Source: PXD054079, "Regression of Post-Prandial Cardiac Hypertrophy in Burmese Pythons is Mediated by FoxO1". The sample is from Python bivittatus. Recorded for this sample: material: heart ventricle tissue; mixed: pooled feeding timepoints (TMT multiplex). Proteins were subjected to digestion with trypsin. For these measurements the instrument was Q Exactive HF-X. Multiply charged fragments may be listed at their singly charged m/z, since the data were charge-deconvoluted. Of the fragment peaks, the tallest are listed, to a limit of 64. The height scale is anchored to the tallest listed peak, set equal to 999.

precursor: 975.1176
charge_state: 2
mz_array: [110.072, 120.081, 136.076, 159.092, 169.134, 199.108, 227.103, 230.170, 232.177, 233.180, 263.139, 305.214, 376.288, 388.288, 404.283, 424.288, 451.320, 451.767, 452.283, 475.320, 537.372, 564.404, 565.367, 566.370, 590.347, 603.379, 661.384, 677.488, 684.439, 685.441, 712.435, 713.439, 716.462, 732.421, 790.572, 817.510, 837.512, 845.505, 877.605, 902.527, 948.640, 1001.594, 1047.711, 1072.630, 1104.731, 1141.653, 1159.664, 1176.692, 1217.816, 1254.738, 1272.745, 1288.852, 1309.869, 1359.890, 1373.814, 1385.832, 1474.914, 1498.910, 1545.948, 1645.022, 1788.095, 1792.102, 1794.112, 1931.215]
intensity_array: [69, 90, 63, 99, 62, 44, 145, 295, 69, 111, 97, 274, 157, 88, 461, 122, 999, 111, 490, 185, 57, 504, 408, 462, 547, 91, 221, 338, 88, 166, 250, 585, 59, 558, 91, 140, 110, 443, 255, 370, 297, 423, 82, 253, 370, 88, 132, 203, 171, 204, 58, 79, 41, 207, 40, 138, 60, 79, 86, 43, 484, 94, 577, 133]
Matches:
#1 (+304.21)-VADAALGVASLLLK(+304.21) (confidence 99%)
PTMs: a TMTpro tag on the N-terminus and a TMTpro tag on K14; Cleavages seen: 13 of 13; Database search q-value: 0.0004; Species: Python bivittatus; Precursor neutral mass: 1948.221 Da
Explained peaks:
| m/z | ion |
|---|---|
| 305.214 | cleaved tag |
| 376.288 | a1 |
| 404.283 | b1 |
| 451.320 | y1 |
| 475.320 | b2 |
| 564.404 | y2 |
| 590.347 | b3 |
| 661.384 | b4 |
| 677.488 | y3 |
| 732.421 | b5 |
| 790.572 | y4 |
| 817.510 | a6 |
| 845.505 | b6 |
| 877.605 | y5 |
| 902.527 | b7 |
| 948.640 | y6 |
| 1001.594 | b8 |
| 1047.711 | y7 |
| 1072.630 | b9 |
| 1104.731 | y8 |
| 1141.653 | b10-H2O |
| 1159.664 | b10 |
| 1217.816 | y9 |
| 1254.738 | b11-H2O |
| 1272.745 | b11 |
| 1288.852 | y10 |
| 1359.890 | y11 |
| 1385.832 | b12 |
| 1474.914 | y12 |
| 1498.910 | b13 |
| 1545.948 | y13 |